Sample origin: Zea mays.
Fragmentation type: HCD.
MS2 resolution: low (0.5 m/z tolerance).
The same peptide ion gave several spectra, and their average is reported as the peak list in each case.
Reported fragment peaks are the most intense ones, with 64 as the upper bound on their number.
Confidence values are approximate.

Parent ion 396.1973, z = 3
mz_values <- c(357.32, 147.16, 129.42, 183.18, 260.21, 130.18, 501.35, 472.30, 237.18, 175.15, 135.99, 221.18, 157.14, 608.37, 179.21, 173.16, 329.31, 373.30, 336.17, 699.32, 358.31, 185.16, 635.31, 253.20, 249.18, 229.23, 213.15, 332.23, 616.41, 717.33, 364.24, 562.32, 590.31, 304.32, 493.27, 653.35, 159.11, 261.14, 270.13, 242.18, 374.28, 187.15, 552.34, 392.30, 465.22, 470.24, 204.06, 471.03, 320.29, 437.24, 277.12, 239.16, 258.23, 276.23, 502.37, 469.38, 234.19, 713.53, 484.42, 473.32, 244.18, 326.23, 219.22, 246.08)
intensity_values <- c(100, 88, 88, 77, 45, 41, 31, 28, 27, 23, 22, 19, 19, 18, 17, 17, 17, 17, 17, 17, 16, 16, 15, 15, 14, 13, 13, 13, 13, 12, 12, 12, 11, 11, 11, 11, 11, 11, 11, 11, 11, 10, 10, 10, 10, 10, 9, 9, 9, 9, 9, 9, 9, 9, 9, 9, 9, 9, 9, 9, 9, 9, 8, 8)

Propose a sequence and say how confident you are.
* M[Oxidation]THDESLPLK | secure

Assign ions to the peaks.
y1 = 147.16, a2 = 221.18, b2 = 249.18, y2 = 260.21, y3 = 357.32, y3 13C = 358.31, b4 = 501.35, b4 13C = 502.37, b6 = 717.33